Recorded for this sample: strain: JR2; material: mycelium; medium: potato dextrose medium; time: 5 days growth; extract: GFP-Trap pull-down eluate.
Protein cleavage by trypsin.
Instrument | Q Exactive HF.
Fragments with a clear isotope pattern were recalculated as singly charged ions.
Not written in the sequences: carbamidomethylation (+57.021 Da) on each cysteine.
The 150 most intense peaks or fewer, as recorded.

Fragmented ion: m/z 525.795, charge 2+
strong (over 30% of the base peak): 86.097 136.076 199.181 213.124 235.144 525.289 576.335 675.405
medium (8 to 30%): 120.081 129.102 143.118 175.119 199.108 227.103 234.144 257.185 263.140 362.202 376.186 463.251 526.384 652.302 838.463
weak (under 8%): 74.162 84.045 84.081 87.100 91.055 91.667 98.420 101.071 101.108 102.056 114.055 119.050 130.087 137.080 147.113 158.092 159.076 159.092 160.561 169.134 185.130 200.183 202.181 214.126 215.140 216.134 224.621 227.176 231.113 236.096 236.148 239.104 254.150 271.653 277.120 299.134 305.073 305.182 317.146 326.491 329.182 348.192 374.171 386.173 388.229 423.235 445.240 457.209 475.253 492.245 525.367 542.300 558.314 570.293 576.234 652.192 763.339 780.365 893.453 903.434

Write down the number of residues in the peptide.
10 residues.

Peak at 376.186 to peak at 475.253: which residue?
The spacing comes out at 99.067. That corresponds to valine (V), residue mass 99.068.

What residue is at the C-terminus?
K, lysine.

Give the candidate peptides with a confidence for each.
[Acetyl]-AVYVITGASK
Conf.: firm, 99%

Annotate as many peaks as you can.
136.076 imm Y, 86.097 imm L/I, 576.335 y6, 213.124 b2, 675.405 y7, 235.144 int VY-CO, 376.186 b3, 463.251 y5, 838.463 y8, 362.202 y4, 263.140 int VY, 234.144 y2, 129.102 y1-H2O, 305.182 y3, 475.253 b4, 137.080 imm Y 13C, 84.081 imm K-NH3, 445.240 y5-H2O, 348.192 a3, 147.113 y1, 317.146 int TGAS, 216.134 y2-H2O, 236.148 int VY-CO 13C, 215.140 int IT, 114.055 b1, 214.126 b2 13C, 159.076 int TG, 87.100 imm L/I 13C, 101.108 imm K, 130.087 y1-NH3, 185.130 a2

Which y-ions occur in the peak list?
y1, y2, y3, y4, y5, y6, y7 and y8.